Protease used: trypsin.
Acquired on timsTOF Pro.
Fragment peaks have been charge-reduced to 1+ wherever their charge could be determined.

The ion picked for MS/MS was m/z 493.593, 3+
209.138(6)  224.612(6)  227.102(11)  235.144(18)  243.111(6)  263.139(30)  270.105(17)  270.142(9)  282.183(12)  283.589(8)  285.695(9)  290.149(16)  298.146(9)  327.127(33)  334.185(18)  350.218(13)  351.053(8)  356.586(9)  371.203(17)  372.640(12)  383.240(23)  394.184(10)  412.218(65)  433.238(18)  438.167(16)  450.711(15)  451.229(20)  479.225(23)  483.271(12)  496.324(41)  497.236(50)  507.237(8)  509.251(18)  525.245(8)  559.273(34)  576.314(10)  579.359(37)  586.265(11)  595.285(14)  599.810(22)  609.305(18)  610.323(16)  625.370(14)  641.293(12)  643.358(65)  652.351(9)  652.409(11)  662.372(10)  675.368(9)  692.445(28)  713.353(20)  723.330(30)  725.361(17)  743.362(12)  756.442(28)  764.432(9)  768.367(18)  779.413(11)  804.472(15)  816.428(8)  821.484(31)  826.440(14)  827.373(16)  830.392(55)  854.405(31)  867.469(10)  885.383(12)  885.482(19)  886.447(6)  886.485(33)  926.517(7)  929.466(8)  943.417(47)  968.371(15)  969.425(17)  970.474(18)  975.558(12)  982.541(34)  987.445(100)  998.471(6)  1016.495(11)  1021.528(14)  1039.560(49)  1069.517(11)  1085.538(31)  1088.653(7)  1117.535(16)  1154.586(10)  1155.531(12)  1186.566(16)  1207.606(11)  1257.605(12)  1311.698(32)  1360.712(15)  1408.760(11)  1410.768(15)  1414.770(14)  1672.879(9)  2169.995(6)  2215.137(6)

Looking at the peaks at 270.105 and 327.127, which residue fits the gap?
The gap amounts to 57.022; the matching residue is glycine (G) at residue mass 57.021.

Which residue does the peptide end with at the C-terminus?
Lysine, i.e. K.

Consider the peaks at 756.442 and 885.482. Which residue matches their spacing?
The peaks are 129.040 apart, matching glutamate (E) with residue mass 129.043.

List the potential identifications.
PGDGIGPELM(ox)LHVK (0.99)

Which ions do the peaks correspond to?
y3 383.240; y4 496.324; y5 643.358; y6 756.442; y7 885.482; y8 982.541; y9 1039.560; b3 270.105; b4 327.127; b6 497.236; b8 723.330; y5-CH4SO 579.359; y6-CH4SO 692.445; y7-CH4SO 821.484; y7-H2O 867.469; y9-CH4SO 975.558; b6-H2O 479.225; internal LHV 350.218